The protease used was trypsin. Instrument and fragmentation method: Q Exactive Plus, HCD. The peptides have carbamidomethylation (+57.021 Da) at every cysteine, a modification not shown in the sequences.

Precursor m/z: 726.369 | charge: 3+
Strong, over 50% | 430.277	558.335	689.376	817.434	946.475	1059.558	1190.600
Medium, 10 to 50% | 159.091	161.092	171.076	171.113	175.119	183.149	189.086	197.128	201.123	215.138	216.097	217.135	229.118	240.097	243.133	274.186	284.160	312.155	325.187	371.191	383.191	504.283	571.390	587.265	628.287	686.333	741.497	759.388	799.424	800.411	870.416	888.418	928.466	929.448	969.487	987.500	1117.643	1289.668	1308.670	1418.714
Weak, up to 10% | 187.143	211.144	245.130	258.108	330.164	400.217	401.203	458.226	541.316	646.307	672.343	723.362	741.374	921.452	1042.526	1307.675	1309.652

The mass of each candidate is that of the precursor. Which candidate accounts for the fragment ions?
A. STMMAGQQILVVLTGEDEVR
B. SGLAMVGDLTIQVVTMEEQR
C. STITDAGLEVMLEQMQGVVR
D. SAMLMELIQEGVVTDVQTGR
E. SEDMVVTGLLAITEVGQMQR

C, peptide STITDAGLEVMLEQMQGVVR. The number of matched b and y ions is 3 for A, 1 for B, 15 for C, 1 for D and 1 for E.

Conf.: very strong
Peak identities: 161.092 a2, 171.076 b2-H2O, 171.113 int GL, 175.119 y1, 187.143 int TI-CO, 189.086 b2, 197.128 int TI-H2O, 201.123 int EV-CO, 215.138 int TI, 217.135 int ML-CO, 229.118 int EV, 240.097 int EQ-H2O, 243.133 int LE, 245.130 int ML, 258.108 int EQ, 274.186 y2, 284.160 b3-H2O, 312.155 int ITD-H2O, 330.164 int ITD, 371.191 int LEQ, 401.203 int ITDA, 430.277 y4, 558.335 y5, 628.287 b7-H2O, 646.307 b7, 672.343 y6-NH3, 689.376 y6, 741.374 b8-H2O, 759.388 b8, 800.411 y7-NH3, 817.434 y7, 870.416 b9-H2O, 928.466 y8-H2O, 929.448 y8-NH3, 946.475 y8, 969.487 b10-H2O, 987.500 b10, 1042.526 y9-NH3, 1059.558 y9, 1190.600 y10, 1289.668 y11, 1418.714 y12